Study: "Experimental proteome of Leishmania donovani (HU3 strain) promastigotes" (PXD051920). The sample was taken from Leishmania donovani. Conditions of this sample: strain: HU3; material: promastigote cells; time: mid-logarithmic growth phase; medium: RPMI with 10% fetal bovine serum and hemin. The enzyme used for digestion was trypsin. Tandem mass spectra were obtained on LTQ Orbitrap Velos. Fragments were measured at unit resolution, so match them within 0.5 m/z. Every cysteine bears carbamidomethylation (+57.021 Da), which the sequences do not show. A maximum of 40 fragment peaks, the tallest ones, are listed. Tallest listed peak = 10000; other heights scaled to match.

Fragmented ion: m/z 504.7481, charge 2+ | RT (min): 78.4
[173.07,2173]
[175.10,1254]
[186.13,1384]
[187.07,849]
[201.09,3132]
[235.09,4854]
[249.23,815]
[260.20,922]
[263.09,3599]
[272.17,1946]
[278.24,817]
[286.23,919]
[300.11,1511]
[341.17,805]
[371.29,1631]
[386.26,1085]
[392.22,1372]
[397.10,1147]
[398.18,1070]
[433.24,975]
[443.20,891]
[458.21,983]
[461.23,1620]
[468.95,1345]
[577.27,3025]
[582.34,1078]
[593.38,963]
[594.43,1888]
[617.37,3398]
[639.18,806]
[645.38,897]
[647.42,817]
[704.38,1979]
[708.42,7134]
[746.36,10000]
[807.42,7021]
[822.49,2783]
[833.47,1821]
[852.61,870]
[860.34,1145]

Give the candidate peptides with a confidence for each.
VYEMDVPR, confident

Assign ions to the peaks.
175.10 [y1], 235.09 [a2], 263.09 [b2], 272.17 [y2], 371.29 [y3], 392.22 [b3], 617.37 [y5], 746.36 [y6]

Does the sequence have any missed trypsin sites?
Zero.

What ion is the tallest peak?
m/z 746.36 = y6; the last 6 residues (EMDVPR), charge 1+.

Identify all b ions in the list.
b2 and b3.